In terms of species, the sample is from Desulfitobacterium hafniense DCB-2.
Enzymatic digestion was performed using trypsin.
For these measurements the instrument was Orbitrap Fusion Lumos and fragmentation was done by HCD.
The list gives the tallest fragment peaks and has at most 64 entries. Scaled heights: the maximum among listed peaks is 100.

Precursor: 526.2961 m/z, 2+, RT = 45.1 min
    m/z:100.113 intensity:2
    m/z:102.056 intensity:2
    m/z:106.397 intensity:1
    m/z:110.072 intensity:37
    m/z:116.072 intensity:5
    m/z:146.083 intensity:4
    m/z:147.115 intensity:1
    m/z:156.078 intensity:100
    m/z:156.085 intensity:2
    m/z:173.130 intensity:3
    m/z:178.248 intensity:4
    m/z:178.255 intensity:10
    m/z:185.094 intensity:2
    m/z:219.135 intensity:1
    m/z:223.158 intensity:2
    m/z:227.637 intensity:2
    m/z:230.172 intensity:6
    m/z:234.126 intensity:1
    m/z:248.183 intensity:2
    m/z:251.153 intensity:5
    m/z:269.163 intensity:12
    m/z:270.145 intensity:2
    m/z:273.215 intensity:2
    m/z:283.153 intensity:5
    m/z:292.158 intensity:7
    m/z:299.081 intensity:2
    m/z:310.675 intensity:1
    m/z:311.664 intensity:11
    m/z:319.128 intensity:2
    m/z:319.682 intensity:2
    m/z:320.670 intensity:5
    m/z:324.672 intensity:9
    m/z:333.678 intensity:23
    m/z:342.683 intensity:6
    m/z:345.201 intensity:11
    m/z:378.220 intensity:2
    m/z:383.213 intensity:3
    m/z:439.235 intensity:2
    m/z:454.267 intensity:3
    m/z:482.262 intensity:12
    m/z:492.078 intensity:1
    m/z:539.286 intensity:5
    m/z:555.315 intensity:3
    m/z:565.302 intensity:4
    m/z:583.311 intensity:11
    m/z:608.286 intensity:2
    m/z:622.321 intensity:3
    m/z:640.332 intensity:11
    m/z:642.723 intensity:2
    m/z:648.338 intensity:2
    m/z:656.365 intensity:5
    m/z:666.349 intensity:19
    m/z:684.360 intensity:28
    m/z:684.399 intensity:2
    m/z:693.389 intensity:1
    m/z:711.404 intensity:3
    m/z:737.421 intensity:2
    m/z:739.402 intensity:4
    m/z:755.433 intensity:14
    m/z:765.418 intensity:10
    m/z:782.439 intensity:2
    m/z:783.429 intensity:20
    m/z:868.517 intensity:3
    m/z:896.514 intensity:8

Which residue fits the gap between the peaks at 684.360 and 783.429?
Between the peaks lies a gap of 99.069, matching valine (V), for which the residue mass is 99.068.

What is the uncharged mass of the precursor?
1050.578 Da = 2 × (m/z − 1.00728).

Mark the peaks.
imm. H at 110.072, y1 at 156.078, whole tag at 230.172, y2-H2O at 251.153, y2 at 269.163, b4-H2O++ at 333.678, b4++ at 342.683, b1 at 345.201, b5-H2O++ at 383.213, HTTV internal at 439.235, a2 at 454.267, b2 at 482.262, a3 at 555.315, b3-H2O at 565.302, b3 at 583.311, a4 at 656.365, b4-H2O at 666.349, b4 at 684.360, a5 at 755.433, b5-H2O at 765.418, b5 at 783.429, a6 at 868.517, b6 at 896.514

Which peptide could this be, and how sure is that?
[TMT6plex]-DHTTVLH, very high, 98%